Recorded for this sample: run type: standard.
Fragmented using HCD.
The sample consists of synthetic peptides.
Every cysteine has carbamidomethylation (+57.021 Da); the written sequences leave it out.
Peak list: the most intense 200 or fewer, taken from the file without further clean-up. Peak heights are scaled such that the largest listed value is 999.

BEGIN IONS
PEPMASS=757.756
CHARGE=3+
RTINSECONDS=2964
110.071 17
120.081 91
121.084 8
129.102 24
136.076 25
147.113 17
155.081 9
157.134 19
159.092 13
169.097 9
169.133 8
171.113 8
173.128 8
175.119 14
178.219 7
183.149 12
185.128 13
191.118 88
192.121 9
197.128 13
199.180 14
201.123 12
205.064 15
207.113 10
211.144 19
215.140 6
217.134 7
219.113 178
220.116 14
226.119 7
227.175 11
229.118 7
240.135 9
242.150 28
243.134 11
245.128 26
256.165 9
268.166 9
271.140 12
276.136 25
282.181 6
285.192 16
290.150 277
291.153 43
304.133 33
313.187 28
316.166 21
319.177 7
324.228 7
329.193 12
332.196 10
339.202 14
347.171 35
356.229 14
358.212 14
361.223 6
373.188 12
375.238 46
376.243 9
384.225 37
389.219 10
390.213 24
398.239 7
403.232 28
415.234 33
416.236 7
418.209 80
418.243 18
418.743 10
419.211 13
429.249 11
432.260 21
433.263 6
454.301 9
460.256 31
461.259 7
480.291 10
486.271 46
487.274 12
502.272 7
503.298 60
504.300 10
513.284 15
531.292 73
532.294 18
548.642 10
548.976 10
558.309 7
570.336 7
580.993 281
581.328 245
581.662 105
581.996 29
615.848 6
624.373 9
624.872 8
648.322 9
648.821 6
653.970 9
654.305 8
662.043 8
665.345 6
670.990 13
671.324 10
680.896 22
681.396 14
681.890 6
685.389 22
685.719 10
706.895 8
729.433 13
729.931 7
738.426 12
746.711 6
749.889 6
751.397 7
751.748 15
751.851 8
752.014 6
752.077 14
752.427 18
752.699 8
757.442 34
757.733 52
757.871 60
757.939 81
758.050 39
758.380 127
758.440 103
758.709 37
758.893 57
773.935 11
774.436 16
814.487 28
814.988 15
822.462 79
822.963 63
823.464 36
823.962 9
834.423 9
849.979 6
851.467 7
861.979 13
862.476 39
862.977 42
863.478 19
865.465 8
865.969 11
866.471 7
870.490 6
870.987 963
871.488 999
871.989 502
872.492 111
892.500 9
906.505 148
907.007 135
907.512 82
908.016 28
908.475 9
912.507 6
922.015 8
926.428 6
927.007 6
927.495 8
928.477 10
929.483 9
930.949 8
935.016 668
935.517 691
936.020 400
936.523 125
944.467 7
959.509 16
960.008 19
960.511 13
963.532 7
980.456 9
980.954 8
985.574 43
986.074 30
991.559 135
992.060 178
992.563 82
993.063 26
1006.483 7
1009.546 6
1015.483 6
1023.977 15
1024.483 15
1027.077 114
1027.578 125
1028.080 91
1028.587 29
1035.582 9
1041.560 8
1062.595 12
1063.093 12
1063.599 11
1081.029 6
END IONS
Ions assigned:
175.119 → y1 +R
329.193 → y3 +PG
570.336 → y6 +GLA
738.426 → y8 +PA
418.243 → y9^2+ +P
892.500 → y10 +G
963.532 → y11 +A
680.896 → y15^2+
773.935 → y16^2+ +W
822.462 → y17^2+ +P
870.987 → y18^2+ +P
906.505 → y19^2+ +A
935.016 → y20^2+ +G
991.559 → y21^2+ +L
1027.077 → y22^2+ +A
1062.595 → y23^2+ +A
219.113 → b2 +FA
290.150 → b3 +A
403.232 → b4 +L
460.256 → b5 +G
531.292 → b6 +A
851.467 → b18^2+
862.476 → y18-NH3^2+
513.284 → b6-H2O
191.118 → a2
375.238 → a4
432.260 → a5
503.298 → a6
751.748 → precursor-H2O^3+
155.081 → internal GP
157.134 → internal AL-CO
169.097 → internal AP
171.113 → internal LG
185.128 → internal AL
226.119 → internal GAP
242.150 → internal ALG
256.165 → internal AAL
282.181 → internal LAP
313.187 → internal AALG
339.202 → internal LGAP
120.081 → Imm-F
159.092 → Imm-W
121.084 → Imm-F M+1
192.121 → a2 M+1
220.116 → b2 M+1
291.153 → b3 M+1
376.243 → a4 M+1
418.743 → y9^2+ M+1
433.263 → a5 M+1
461.259 → b5 M+1
504.300 → a6 M+1
532.294 → b6 M+1
681.396 → y15^2+ M+1
752.077 → precursor-H2O^3+ M+1
774.436 → y16^2+ M+1
822.963 → y17^2+ M+1
823.464 → y17^2+ M+2
823.962 → y17^2+ M+3
862.977 → y18-NH3^2+ M+1
863.478 → y18-NH3^2+ M+2
871.488 → y18^2+ M+1
871.989 → y18^2+ M+2
872.492 → y18^2+ M+3
907.007 → y19^2+ M+1
907.512 → y19^2+ M+2
908.016 → y19^2+ M+3
935.517 → y20^2+ M+1
936.020 → y20^2+ M+2
936.523 → y20^2+ M+3
992.060 → y21^2+ M+1
992.563 → y21^2+ M+2
993.063 → y21^2+ M+3
1027.578 → y22^2+ M+1
1028.080 → y22^2+ M+2
1028.587 → y22^2+ M+3
1063.093 → y23^2+ M+1
1063.599 → y23^2+ M+2
Interpretation: FAALGAPPWGLRAAGPPAGLAPGR
Certainty: confident
Other contenders: n/a
PTMs: none; Theoretical neutral mass: 2270.2436 Da; Bonds covered: 16 of 23; Observed mass: 2270.246 Da; Order not fixed by the main ion series: G10-A13, P17-A18, G19-A21, P22-G23